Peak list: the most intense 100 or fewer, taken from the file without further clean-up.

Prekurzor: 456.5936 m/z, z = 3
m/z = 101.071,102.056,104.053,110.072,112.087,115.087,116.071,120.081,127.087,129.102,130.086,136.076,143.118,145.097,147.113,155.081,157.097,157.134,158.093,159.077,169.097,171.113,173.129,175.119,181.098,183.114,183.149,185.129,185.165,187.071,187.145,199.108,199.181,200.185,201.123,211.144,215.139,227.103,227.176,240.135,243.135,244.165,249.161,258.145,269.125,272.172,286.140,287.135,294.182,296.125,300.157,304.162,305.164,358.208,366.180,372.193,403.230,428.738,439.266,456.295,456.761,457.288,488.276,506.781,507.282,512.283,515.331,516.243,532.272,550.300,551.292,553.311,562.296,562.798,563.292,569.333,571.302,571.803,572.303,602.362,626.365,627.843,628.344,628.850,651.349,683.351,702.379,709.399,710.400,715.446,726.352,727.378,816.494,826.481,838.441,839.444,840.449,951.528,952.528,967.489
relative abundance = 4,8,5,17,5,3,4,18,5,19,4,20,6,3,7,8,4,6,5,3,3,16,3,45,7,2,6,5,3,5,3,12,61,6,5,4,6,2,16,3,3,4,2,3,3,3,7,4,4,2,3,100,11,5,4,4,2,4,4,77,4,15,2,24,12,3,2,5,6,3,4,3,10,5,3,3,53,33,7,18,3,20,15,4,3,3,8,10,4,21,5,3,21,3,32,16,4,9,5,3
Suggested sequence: LLEGVLARPDER - secure
Formula: C59H102N18O19 | Error: +1.5 ppm | Share of listed intensity explained: 51% | Backbone bonds with an ion: 8 of 11 | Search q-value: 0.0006 | Source protein: Non-ribosomal peptide synthetase/polyketide synthase (MXAN_3779, Q1D5W2) | Residues: 11246-11257 | Organism: Myxococcus xanthus | Residues whose order the peaks leave open: G4-V5, A7-R8, P9-D10
Labelled peaks:
304.162: y2
199.181: a2
571.302: y10^2
175.119: y1
571.803: y10^2 iso1
506.781: y9^2
627.843: y11^2
129.102: GV-CO internal
227.176: b2
628.344: y11^2 iso1
507.282: y9^2 iso1
305.164: y2 iso1
562.296: y10-H2O^2
102.056: imm(E)
572.303: y10^2 iso2
286.140: EGV internal
215.139: LE-CO internal
200.185: a2 iso1
157.134: LA-CO internal
516.243: y4
112.087: imm(R-NH3)
562.798: y10-H2O^2 iso1
726.352: y6-NH3
158.093: y1-NH3
187.071: EG internal
185.129: LA internal
287.135: y2-NH3
628.850: y11^2 iso2
157.097: GV internal
428.738: y7^2
372.193: y6^2
243.135: LE internal
159.077: EG-CO internal
300.157: LEG internal
Probably co-isolated: PTISQLVR/2 at m/z 457.28, with b2 199.108, y4 515.331, y5 602.362, y6 715.446, y7 816.494

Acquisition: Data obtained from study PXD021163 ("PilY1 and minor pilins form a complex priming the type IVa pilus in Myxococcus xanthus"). The biological source of the sample is Myxococcus xanthus DK 1622. The sample: strain: DK1622 derivative. Proteins were digested with trypsin. Acquisition was done on Q Exactive.